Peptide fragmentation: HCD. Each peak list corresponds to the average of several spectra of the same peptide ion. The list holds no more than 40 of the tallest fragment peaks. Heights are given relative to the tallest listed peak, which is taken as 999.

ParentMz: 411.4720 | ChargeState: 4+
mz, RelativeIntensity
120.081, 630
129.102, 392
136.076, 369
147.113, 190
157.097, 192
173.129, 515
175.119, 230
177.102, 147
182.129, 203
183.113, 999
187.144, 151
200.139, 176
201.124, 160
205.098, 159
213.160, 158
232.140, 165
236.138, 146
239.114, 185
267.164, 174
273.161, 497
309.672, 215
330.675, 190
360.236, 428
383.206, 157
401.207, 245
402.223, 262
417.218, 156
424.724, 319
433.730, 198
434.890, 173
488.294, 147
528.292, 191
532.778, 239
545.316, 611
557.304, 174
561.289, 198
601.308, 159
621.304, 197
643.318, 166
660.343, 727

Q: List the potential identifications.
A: QVLTHGFTVDGQGRK
Reliability: almost certain, 99%

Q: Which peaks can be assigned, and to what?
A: 120.081 -> imm. F, 129.102 -> y1-H2O, 147.113 -> y1, 173.129 -> int(TV-CO), 177.102 -> int(GF-CO), 183.113 -> int(TV-H2O), 200.139 -> a2, 201.124 -> int(TV), 205.098 -> int(GF), 213.160 -> int(VL), 236.138 -> y4-NH3²⁺, 239.114 -> int(TH), 273.161 -> y5²⁺, 309.672 -> b6-H2O²⁺, 330.675 -> y6²⁺, 360.236 -> y3, 383.206 -> b7-H2O²⁺, 401.207 -> y11³⁺, 433.730 -> b8-H2O²⁺, 434.890 -> y12³⁺, 488.294 -> y4, 528.292 -> y5-NH3, 532.778 -> y10²⁺, 545.316 -> y5, 601.308 -> y11²⁺, 643.318 -> y6-NH3, 660.343 -> y6

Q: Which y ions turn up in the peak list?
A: y1, y3, y4, y5, y6, y10, y11 and y12.

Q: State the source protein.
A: Isoleucine--tRNA ligase (ileS, P00956), residues 588 to 602.

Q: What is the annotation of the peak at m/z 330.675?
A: That's y6²⁺ at m/z 330.675, in other words the last 6 residues (DGQGRK), charge 2+.